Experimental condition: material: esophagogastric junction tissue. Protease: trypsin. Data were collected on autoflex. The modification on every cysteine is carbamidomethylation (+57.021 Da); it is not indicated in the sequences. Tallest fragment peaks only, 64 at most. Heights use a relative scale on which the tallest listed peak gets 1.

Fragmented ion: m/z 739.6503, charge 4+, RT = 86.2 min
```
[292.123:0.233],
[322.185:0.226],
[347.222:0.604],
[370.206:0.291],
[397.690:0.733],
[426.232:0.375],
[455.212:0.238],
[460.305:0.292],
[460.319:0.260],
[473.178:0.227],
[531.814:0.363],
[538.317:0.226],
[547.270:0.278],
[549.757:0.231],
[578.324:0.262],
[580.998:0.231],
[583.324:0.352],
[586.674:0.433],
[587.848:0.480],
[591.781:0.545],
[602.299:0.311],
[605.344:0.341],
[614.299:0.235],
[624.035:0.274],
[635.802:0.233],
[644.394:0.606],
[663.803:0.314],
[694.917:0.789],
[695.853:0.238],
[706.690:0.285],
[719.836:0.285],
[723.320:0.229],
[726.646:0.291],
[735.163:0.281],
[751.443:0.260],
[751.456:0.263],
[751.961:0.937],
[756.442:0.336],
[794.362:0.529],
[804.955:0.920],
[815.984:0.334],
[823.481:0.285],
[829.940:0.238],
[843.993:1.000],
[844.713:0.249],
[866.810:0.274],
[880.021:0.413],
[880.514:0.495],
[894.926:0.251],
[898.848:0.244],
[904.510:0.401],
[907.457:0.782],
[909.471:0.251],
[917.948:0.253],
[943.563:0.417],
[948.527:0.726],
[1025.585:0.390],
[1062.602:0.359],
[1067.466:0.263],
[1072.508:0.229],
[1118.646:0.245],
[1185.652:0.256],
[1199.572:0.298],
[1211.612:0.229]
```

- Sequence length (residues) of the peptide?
  Its length is 26 residues.

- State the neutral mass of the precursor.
  (m/z − 1.00728) × 4 = 2954.572 Da.

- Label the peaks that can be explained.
  y3 +LSK (347.22); y4 +I (460.32); y8 (948.53); y10 2+ +IL (587.85); y11 2+ +L (644.39); y12 2+ +T (694.92); y13 2+ +L (751.46); y15 2+ +GQ (843.99); y16 3+ +A (586.67); y17 2+ +Q (943.56); y21 2+ (1185.65); y23 3+ +DL (866.81); y24 3+ +I (904.51); b4 (473.18); b6 +LH (723.32); b7 +A (794.36); b7 2+ (397.69); b8 +L (907.46); prec-H2O 4+ (735.16); LHA internal (322.19); AGQL internal (370.21)

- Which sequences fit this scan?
  DEIDLHALYQAGQLTLILVDHHILSK (99%)

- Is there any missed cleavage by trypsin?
  No missed sites.

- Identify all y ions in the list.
  y3, y4, y8, y10, y11, y12, y13, y15, y16, y17, y21, y23 and y24.

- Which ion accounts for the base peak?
  m/z 843.993 is identified as y15 2+, representing the last 15 residues (GQLTLILVDHHILSK), charge 2+.